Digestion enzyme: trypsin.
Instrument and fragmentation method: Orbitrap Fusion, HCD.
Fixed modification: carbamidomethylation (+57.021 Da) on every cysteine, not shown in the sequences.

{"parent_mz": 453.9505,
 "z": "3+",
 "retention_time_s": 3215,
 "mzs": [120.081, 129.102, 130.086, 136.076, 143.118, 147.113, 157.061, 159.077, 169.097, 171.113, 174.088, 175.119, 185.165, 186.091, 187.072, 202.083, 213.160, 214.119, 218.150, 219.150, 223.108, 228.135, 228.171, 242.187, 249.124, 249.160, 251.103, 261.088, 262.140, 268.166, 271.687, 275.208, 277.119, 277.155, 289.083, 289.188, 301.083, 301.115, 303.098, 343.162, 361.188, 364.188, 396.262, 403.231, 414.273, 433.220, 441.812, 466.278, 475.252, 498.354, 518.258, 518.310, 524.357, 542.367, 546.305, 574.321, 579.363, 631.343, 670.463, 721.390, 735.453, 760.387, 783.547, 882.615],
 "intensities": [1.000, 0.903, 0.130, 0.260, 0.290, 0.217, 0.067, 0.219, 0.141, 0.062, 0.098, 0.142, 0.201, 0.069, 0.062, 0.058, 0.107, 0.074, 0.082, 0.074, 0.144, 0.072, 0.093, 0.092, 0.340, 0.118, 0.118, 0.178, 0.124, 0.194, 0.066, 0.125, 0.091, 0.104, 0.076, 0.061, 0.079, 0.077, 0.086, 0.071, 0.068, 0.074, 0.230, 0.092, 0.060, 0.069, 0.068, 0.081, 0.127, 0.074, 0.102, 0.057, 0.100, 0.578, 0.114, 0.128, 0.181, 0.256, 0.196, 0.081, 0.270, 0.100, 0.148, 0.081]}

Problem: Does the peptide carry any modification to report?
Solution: No modification to report.

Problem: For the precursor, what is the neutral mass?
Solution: M = (m/z − 1.00728) × 3 = 1358.830 Da.

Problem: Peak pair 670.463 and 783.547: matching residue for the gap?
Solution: Delta = 113.084; match: leucine or isoleucine (L/I) (residue mass 113.084).

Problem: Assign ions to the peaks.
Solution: 147.113 y1 +K, 275.208 y2 +K, 542.367 y5 +PAV, 271.687 y5^2, 670.463 y6 +K, 783.547 y7 +I, 882.615 y8 +V, 441.812 y8^2, 498.354 y9^2 +L, 202.083 b2 +NS, 129.102 y1-H2O, 130.086 y1-NH3, 174.088 a2, 268.166 internal-PAV, 364.188 internal-SYL, 396.262 internal-KPAV, 136.076 imm Y

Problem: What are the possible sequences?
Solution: NSYLVIKPAVKK
Certainty: 99%
Could also be: none
Probable co-eluting peptide: GIGVLYKR/2 at m/z 453.28, with 171.113 b2, 175.119 y1, 228.135 b3, 466.278 y3, 579.363 y4, 735.453 y6